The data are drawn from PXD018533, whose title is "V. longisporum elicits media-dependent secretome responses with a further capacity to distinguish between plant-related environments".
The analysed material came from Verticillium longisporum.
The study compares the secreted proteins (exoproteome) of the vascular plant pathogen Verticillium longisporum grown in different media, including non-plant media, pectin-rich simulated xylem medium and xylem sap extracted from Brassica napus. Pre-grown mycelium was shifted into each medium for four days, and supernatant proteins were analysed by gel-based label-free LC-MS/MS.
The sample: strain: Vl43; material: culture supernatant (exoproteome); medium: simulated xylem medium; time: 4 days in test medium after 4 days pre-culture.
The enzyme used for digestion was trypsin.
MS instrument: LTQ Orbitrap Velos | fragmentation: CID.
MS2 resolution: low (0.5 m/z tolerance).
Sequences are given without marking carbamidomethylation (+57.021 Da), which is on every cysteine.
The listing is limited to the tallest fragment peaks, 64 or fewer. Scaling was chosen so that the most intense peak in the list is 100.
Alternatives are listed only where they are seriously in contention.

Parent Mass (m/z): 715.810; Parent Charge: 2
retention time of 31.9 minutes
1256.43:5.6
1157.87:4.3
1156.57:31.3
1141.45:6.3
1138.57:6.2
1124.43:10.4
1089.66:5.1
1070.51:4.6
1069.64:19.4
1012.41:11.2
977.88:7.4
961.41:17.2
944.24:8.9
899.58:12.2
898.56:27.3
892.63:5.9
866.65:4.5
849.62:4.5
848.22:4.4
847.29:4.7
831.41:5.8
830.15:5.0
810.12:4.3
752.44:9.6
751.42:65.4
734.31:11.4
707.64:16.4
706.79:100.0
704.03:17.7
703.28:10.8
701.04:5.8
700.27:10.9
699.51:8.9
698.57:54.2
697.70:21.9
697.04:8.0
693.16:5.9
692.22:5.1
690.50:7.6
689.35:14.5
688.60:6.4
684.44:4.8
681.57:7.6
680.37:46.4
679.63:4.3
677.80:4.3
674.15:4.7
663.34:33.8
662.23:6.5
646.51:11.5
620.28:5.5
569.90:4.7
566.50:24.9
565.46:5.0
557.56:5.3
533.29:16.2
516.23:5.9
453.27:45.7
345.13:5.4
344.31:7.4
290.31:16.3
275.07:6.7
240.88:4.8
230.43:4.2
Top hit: CNSGNFANLYDR
Probability: 99%
PTMs: only the fixed ones
Elemental formula: C59H87N19O21S
Theoretical neutral mass: 1429.6045 Da
Residues the ladder does not order: C1-N2, F6-N8
Peak labels:
1256.43:5.6 b11
1157.87:4.3 ?
1156.57:31.3 y10
1141.45:6.3 b10
1138.57:6.2 y10-H2O
1124.43:10.4 b10-NH3
1089.66:5.1 ?
1070.51:4.6 y9 M+1
1069.64:19.4 y9
1012.41:11.2 y8
977.88:7.4 ?
961.41:17.2 b9-NH3
944.24:8.9 ?
899.58:12.2 y7 M+1
898.56:27.3 y7
892.63:5.9 ?
866.65:4.5 ?
849.62:4.5 ?
848.22:4.4 ?
847.29:4.7 b8-H2O
831.41:5.8 ?
830.15:5.0 ?
810.12:4.3 ?
752.44:9.6 ?
751.42:65.4 y6 or b7
734.31:11.4 b7-NH3 or y6-NH3
707.64:16.4 ?
706.79:100.0 parent-H2O++
704.03:17.7 ?
703.28:10.8 ?
701.04:5.8 ?
700.27:10.9 ?
699.51:8.9 ?
698.57:54.2 ?
697.70:21.9 ?
697.04:8.0 ?
693.16:5.9 ?
692.22:5.1 ?
690.50:7.6 ?
689.35:14.5 ?
688.60:6.4 ?
684.44:4.8 ?
681.57:7.6 ?
680.37:46.4 y5 or b6
679.63:4.3 ?
677.80:4.3 ?
674.15:4.7 ?
663.34:33.8 b6-NH3 or y5-NH3
662.23:6.5 ?
646.51:11.5 ?
620.28:5.5 ?
569.90:4.7 ?
566.50:24.9 y4
565.46:5.0 ?
557.56:5.3 ?
533.29:16.2 b5
516.23:5.9 b5-NH3
453.27:45.7 y3
345.13:5.4 ?
344.31:7.4 b3-H2O
290.31:16.3 y2
275.07:6.7 b2
240.88:4.8 ?
230.43:4.2 ?